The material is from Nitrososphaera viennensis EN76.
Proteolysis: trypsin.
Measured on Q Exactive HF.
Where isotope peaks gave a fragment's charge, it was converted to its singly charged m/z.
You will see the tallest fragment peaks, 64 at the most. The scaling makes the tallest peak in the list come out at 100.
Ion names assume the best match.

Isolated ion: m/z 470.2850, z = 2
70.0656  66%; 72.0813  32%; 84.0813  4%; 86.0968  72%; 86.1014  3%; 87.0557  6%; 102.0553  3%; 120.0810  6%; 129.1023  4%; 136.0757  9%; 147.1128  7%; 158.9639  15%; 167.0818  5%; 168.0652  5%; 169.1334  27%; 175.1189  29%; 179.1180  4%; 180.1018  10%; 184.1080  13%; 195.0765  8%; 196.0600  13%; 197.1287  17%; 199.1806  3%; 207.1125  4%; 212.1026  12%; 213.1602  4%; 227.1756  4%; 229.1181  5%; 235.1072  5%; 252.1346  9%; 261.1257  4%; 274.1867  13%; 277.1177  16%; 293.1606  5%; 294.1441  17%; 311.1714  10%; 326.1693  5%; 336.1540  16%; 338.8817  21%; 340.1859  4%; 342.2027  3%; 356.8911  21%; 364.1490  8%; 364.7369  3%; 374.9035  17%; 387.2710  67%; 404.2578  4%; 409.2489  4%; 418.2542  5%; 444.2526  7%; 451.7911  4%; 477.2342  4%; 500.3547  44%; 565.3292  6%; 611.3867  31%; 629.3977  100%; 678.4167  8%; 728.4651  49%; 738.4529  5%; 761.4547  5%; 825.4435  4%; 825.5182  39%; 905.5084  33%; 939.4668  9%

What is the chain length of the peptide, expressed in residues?
Number of residues: 8.

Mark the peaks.
mz,ion
175.1189,y1
274.1867,y2
387.2710,y3
500.3547,y4
629.3977,y5
728.4651,y6
364.7369,y6(2+)
825.5182,y7
212.1026,b2
311.1714,b3
611.3867,y5-H2O
404.2578,y7-H2O(2+)
195.0765,b2-NH3
293.1606,b3-H2O
294.1441,b3-NH3
87.0557,a1
184.1080,a2
169.1334,internal PV-CO
197.1287,internal PV
199.1806,internal LL-CO
213.1602,internal LV
227.1756,internal LL
229.1181,internal VE
326.1693,internal PVE
342.2027,internal VEL
70.0656,immonium P
72.0813,immonium V
86.0968,immonium L/I
102.0553,immonium E

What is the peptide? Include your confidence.
NPVELLVR
Estimated probability: 0.99

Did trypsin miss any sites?
Missed sites: 0.